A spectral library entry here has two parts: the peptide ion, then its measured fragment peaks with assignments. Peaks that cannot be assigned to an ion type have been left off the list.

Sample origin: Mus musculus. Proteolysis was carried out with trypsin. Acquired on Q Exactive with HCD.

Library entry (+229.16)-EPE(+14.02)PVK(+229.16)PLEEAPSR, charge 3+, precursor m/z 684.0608
158.09 5 y1-NH3
175.12 20 y1
230.17 100 tag ion
331.22 28 a1
342.18 7 y3-NH3
359.21 38 b1
430.24 21 y4
456.27 6 b2
554.39 5 internal-PVK(+229.16)
559.28 7 y5
571.33 3 a3
576.86 13 b6^2
599.32 10 b3
726.43 14 y11^2
746.44 4 b9^2
794.50 3 internal-PE(+14.02)PVK(+229.16)
810.97 3 b10^2
846.48 8 b11^2
846.98 12 b11^2 iso1
898.46 19 y8
Reliability: highly likely